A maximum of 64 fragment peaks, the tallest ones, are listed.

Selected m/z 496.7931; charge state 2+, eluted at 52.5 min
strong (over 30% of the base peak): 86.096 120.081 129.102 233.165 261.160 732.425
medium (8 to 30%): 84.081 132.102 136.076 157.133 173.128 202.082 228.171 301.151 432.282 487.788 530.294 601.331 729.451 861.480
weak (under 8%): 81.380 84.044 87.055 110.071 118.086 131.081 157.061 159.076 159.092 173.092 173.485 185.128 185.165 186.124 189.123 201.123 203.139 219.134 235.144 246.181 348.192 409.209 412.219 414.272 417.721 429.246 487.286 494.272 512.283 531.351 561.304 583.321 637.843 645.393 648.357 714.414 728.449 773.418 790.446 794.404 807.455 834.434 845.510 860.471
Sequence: FISNVKTAL (very high, 99%)
PTMs: none
Formula: C46H77N11O13
Monoisotopic mass: 991.5702 Da
Share of listed intensity explained: 75%
Bonds covered: 7 of 8
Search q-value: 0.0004
Protein match: Cytoskeleton-associated protein 5 (CKAP5, Q14008)
Protein positions: 756-764
Taxon: Homo sapiens
Stretches of unproven order: K6-T7
Assignments:
  84.081 K-NH3 immonium
  86.096 L/I immonium
  87.055 N immonium
  120.081 F immonium
  132.102 y1+
  173.092 int(TA)
  173.128 int(IS-CO)
  185.128 y2-H2O+
  201.123 int(IS)
  202.082 int(SN)
  203.139 y2+
  228.171 int(VK)
  233.165 a2+
  261.160 b2+
  301.151 int(SNV)
  348.192 b3+
  414.272 y4-H2O+
  429.246 int(SNVK)
  432.282 y4+
  487.788 parent-H2O++
  531.351 y5+
  561.304 b5+
  645.393 y6+
  714.414 y7-H2O+
  732.425 y7+
  773.418 b7-NH3+
  790.446 b7+
  845.510 y8+
  861.480 b8+

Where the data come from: Derived from Homo sapiens. Conditions of this sample: run type: fraction series; strain: SK-N-MC expressing HLA-A*02:01; material: cells; health: Ewing sarcoma; treatment: interferon gamma; dose: 100 IU/mL; time: 24 h; extract: HLA class I peptides (bb7.2 immunoprecipitation); fraction: 8. Which protease was used? None; the peptides were measured undigested. The peptide ions were fragmented by HCD; the mass spectrometer was Orbitrap Fusion.